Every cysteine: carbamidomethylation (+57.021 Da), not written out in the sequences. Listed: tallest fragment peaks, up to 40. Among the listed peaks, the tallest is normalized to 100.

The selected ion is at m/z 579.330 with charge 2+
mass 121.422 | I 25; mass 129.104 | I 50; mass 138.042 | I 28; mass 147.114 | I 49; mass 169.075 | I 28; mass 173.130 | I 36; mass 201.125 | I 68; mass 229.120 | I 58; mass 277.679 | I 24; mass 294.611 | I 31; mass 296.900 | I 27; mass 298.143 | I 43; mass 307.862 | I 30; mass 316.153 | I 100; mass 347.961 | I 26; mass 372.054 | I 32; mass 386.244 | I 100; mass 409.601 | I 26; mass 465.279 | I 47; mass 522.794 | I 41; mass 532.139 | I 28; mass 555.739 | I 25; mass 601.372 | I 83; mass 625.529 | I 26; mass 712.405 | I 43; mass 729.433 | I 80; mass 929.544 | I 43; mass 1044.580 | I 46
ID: IDSLQSKPAAK
Confidence: very strong, 99%
Not ruled out: none
Modified residues: none
Calculated mass: 1156.6452 Da
Share of listed intensity explained: 68%
Cleavages seen: 7 of 10
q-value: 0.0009
Species: Trichoplusia ni
Annotation: 129.104 -> y1-H2O, 147.114 -> y1, 201.125 -> a2, 229.120 -> b2, 298.143 -> b3-H2O, 316.153 -> b3, 386.244 -> y4, 465.279 -> y9^2+, 522.794 -> y10^2+, 601.372 -> y6, 712.405 -> y7-NH3, 729.433 -> y7, 929.544 -> y9, 1044.580 -> y10

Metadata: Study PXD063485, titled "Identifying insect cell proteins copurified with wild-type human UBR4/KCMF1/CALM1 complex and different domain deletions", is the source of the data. Origin (species): Trichoplusia ni. Sample conditions: strain: High Five cells; material: purified recombinant human UBR4/KCMF1/CALM1 complex with copurified insect proteins; extract: HisTrap affinity and size-exclusion purification. Digestion protease: trypsin. MS2 spectra: HCD, acquired on Orbitrap Exploris 480.